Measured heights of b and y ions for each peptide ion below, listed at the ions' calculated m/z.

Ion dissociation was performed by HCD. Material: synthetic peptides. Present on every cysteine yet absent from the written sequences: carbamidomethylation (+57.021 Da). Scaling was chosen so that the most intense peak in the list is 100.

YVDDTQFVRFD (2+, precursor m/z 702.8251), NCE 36
[263.139,17][b2] [281.113,5][y2] [378.166,6][b3] [437.214,27][y3] [493.193,2][b4]
[536.283,19][y4] [594.241,1][b5] [683.351,30][y5] [811.410,23][y6] [912.457,59][y7]
[1027.484,36][y8] [1142.511,100][y9] [1241.580,14][y10]

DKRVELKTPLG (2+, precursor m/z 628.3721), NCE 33
[189.123,10][y2] [244.129,2][b2] [286.176,100][y3] [387.224,16][y4] [400.230,4][b3]
[435.264,6][b7(2+)] [485.788,16][b8(2+)] [499.299,1][b4] [506.811,2][y9(2+)] [534.314,10][b9(2+)]
[570.859,26][y10(2+)] [590.856,15][b10(2+)] [741.425,6][b6] [869.520,30][b7] [970.568,19][b8]

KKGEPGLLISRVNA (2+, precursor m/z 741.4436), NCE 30
[204.098,1][y2] [257.197,19][b2] [314.219,3][b3] [443.261,37][b4] [459.267,2][y4]
[520.317,4][y10(2+)] [540.314,1][b5] [546.299,8][y5] [590.364,3][b11(2+)] [639.898,2][b12(2+)]
[659.383,10][y6] [677.396,35][y13(2+)] [696.920,6][b13(2+)] [710.420,5][b7] [772.468,13][y7]
[823.504,3][b8] [885.552,3][y8] [936.588,3][b9] [942.573,6][y9] [1023.620,1][b10]
[1039.626,100][y10] [1168.668,6][y11] [1225.690,38][y12] [1353.785,4][y13]

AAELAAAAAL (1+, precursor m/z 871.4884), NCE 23
[272.124,1][b3] [385.208,5][b4] [416.250,3][y5] [456.245,15][b5] [487.287,2][y6]
[527.282,36][b6] [598.320,68][b7] [600.372,2][y7] [669.357,100][b8] [740.394,68][b9]

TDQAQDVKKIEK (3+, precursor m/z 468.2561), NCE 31
[147.113,25][y1] [217.082,60][b2] [276.155,14][y2] [345.140,9][b3] [372.753,44][y6(2+)]
[494.295,12][y8(2+)] [517.334,21][y4] [529.814,82][y9(2+)] [593.843,91][y10(2+)] [645.429,14][y5]
[651.357,100][y11(2+)] [744.498,11][y6] [859.525,14][y7] [987.583,11][y8] [1058.620,7][y9]

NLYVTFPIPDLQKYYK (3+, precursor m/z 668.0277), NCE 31
[147.113,4][y1] [228.134,43][b2] [310.176,6][y2] [391.198,41][b3] [473.239,5][y3]
[490.266,3][b4] [527.782,47][y8(2+)] [584.324,3][y9(2+)] [591.314,1][b5] [601.334,5][y4]
[632.850,36][y10(2+)] [706.385,28][y11(2+)] [729.393,4][y5] [738.382,4][b6] [756.909,12][y12(2+)]
[806.443,11][y13(2+)] [835.435,1][b7] [842.477,10][y6] [887.974,16][y14(2+)] [957.504,5][y7]
[1054.557,100][y8] [1167.641,6][y9] [1264.694,51][y10] [1411.762,4][y11] [1512.810,5][y12]

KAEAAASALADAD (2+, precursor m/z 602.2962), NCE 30
[134.045,14][y1] [200.139,2][b2] [205.082,48][y2] [315.166,4][b7(2+)] [320.109,11][y3]
[329.182,5][b3] [350.685,16][b8(2+)] [391.146,4][y4] [400.219,8][b4] [407.227,32][b9(2+)]
[442.745,15][b10(2+)] [471.256,15][b5] [500.259,9][b11(2+)] [504.230,4][y5] [542.293,19][b6]
[629.325,18][b7] [700.362,100][b8] [804.373,5][y9] [813.446,51][b9] [884.484,23][b10]
[999.511,47][b11]

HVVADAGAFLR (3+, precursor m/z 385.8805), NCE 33
[175.119,100][y1] [218.139,6][y3(2+)] [237.135,62][b2] [288.203,49][y2] [297.156,3][b6(2+)]
[336.203,27][b3] [407.240,24][b4] [435.271,85][y3] [506.309,34][y4] [522.267,82][b5]
[563.330,66][y5] [593.304,4][b6] [634.367,9][y6] [650.326,13][b7]

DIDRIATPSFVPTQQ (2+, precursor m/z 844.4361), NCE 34
[147.076,13][y1] [229.118,1][b2] [275.135,19][y2] [376.183,10][y3] [473.235,100][y4]
[500.246,7][b4] [572.304,7][y5] [613.330,3][b5] [684.367,9][b6] [785.415,17][b7]
[903.457,3][y8] [969.500,6][b9] [1116.568,24][b10] [1188.626,23][y11] [1215.637,46][b11]